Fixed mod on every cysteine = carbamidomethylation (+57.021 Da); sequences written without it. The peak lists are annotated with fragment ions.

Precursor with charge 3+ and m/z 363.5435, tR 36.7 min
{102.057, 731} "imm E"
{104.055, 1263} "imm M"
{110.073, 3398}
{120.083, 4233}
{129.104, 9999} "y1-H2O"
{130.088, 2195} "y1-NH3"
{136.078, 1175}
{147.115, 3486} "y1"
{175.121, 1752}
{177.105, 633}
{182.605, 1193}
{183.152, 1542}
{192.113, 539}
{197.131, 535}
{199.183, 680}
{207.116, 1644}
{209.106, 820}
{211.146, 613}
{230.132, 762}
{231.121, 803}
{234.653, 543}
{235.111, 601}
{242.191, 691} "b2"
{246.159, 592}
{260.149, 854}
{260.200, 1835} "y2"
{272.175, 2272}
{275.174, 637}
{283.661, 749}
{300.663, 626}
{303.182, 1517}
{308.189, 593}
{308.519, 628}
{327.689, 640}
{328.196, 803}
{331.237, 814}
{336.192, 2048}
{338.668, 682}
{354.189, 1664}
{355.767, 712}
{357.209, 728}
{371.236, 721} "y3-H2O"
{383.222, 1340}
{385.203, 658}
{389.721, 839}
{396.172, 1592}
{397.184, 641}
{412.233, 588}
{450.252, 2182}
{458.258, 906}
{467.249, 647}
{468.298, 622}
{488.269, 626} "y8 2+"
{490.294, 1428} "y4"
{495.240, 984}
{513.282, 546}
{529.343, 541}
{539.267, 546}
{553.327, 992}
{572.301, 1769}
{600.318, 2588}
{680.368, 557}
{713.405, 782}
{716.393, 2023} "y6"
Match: IKMPETEIK
Confidence in the match: 0.99
Molecular formula: C48H85N11O15S; Monoisotopic mass: 1087.5947 Da; Precursor error: +12.8 ppm; Bonds covered: 6 of 8; Species: Carnobacterium maltaromaticum; Measured neutral mass: 1087.609 Da
Another precursor seems to contribute: VKLTSPIISTHAGK, charge 4, m/z 363.73; its peaks: y3 275.174, y4 412.233, y5 513.282, b5 529.343, y6 600.318, y7 713.405

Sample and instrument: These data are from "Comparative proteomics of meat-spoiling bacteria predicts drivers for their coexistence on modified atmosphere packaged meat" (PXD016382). Recorded for this sample: material: bacterial cells; medium: meat simulation medium; time: exponential growth phase. The enzyme used for digestion was trypsin. The fragmentation method was HCD, and the measurements were made on Q Exactive HF-X.